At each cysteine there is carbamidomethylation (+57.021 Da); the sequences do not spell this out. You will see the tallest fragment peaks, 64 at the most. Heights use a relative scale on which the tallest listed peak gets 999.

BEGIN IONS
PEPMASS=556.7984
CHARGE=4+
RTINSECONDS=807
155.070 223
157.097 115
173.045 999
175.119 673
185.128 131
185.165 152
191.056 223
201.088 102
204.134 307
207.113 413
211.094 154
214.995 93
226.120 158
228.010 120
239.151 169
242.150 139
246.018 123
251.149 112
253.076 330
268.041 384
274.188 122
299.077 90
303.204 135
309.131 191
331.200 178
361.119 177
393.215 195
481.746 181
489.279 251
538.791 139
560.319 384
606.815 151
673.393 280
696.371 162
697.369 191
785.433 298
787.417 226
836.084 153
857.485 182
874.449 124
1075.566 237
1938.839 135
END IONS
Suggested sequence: RTPGVGEHQLHINPQAAKDR
Posterior probability: 0.90
Mods: none | Theoretical neutral mass: 2223.1621 Da | Error: +1.1 ppm | Share of listed intensity explained: 28% | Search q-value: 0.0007 | Measured neutral mass: 2223.164 Da
Peak identities:
  175.119 y1+ +R
  489.279 y4+ +AKD
  560.319 y5+ +A
  785.433 y7+ +PQ
  393.215 y7++
  697.369 b7+
  481.746 b9++ +HQ
  1075.566 b10+ +L
  606.815 b11++ +H

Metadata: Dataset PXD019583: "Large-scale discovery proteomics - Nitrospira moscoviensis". The specimen is from Nitrospira moscoviensis. Conditions of this sample: strain: M-1; genome: NZ_CP011801.1; material: cells; medium: NOB mineral salts medium with nitrite; setting: membrane bioreactor, steady state; extract: membrane protein fraction (DDM solubilised). Proteolysis was carried out with trypsin. The measurements were made on Q Exactive.